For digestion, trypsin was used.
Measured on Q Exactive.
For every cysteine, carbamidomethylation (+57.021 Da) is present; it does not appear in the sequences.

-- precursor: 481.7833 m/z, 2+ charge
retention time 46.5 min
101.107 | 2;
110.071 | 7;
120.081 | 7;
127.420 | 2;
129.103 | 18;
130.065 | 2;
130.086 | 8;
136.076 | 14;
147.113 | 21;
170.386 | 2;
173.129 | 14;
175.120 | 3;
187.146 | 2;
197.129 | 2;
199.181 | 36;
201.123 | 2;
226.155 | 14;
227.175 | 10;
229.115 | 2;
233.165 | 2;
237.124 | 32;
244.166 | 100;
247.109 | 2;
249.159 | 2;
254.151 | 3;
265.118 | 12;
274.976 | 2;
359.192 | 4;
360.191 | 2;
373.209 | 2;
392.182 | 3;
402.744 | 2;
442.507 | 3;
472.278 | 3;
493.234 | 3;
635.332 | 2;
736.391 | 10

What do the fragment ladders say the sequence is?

The precursor has m/z 481.7833 and charge 2+, which gives a neutral mass of 961.552 Da.

y ladder (C-terminus first), start = water + proton (19.018):
y1 147.113: +128.095 = K
y2 244.166: +97.053 = P
y3 359.192: +115.026 = D
y4 472.278: +113.086 = L/I
y6 736.391: +264.113 = maybe T + Y; order not shown
What remains between the final y ion and the whole peptide (MH+)? 226.17 = tentatively L/I + L/I

Combined: <226.17><264.113>LDPK. These steps give only the mass of each gap. Leu and Ile weigh the same, so both are written L.

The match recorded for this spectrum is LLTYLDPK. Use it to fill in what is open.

- LL: calculated 226.168, observed 226.17
- TY: calculated 264.111, observed 264.113
The peptide's calculated mass is 961.548 Da.

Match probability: 0.99
Explained peaks:
ion	m/z
imm. K	101.107
y1-H2O	129.103
y1-NH3	130.086
imm. Y	136.076
y1	147.113
a2	199.181
y2-H2O	226.155
b2	227.175
TY-CO internal	237.124
y2	244.166
TY-H2O internal	247.109
TY internal	265.118
y3	359.192
YLD internal	392.182
y4	472.278
TYLD internal	493.234
y6	736.391